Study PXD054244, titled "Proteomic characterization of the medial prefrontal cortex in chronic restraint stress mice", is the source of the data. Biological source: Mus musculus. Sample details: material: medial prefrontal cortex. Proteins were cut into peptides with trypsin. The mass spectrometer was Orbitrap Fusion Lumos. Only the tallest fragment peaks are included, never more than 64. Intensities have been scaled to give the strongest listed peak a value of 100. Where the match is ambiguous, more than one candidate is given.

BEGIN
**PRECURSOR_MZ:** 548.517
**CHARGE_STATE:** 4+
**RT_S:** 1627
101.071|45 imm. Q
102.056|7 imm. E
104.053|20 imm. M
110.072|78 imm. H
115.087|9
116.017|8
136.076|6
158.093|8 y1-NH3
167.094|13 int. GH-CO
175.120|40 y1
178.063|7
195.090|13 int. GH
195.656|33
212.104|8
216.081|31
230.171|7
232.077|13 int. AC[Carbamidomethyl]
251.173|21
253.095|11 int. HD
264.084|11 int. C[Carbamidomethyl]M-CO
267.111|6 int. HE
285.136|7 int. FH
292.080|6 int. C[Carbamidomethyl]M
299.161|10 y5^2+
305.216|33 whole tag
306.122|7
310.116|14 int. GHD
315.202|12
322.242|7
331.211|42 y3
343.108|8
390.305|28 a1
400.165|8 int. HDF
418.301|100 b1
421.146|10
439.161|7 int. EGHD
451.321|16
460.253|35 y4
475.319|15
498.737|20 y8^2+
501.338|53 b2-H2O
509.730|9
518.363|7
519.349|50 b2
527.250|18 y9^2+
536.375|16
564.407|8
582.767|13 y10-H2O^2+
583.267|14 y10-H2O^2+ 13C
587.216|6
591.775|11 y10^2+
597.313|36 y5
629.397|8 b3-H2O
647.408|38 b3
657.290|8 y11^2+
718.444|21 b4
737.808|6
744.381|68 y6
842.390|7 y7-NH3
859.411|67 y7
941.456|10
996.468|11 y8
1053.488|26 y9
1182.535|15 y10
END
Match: [TMTpro]-ITQAC[Carbamidomethyl]MEGHDFHEGVR
ID confidence: almost certain
Also possible: none found
Molecular formula: C86[13C]7H144N26[15N]2O29S2; Calculated monoisotopic mass: 2190.0271 Da; Intensity explained: 80%; Bond coverage: 14 of 15; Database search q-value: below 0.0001; From protein: 3-hydroxyisobutyryl-CoA hydrolase, mitochondrial (Hibch, Q8QZS1); Taxon: Mus musculus; Residues whose order the peaks leave open: G14-V15